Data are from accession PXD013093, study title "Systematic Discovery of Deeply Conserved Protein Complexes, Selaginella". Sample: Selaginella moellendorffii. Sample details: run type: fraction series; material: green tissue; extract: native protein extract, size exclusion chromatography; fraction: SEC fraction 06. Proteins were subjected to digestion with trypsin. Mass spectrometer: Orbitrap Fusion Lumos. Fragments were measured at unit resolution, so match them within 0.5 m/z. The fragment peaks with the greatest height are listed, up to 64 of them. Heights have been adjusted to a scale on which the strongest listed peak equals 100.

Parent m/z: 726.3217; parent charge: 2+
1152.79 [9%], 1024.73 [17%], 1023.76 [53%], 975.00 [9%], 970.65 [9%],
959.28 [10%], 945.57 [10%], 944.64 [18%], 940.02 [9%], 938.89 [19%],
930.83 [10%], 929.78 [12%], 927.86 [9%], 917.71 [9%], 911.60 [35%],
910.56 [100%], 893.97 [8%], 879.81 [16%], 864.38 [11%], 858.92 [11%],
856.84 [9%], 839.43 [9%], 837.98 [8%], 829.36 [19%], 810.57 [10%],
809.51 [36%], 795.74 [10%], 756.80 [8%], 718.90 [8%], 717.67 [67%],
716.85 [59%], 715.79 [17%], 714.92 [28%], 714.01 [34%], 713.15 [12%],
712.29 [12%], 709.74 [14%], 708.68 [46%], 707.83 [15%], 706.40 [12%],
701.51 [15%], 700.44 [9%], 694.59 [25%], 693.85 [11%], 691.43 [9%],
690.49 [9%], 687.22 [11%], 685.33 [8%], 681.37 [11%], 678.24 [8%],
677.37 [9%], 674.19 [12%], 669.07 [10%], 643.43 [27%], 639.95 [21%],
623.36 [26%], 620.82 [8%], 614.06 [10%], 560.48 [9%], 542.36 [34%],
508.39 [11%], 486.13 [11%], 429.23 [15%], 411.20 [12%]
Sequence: DPSEITWDM[Oxidation]VDK, probability 99%
Chemical formula: C62H94N14O24S
Theoretical neutral mass: 1450.6286 Da
Precursor error: +0.2 ppm
Matched intensity: 40%
Cleavages seen: 7 of 11
Observed mass: 1450.629 Da
Order not fixed by the main ion series: P2-S3, M9-K12
Labelled peaks: 910.56: y7, 717.67: precursor-18^2, 1023.76: y8, 809.51: y6, 911.60: y7 13C, 542.36: b5, 643.43: b6, 623.36: y5, 1024.73: y8 13C, 429.23: b4, 411.20: b4-18, 508.39: y4, 669.07: y11^2, 810.57: y6 13C, 1152.79: y9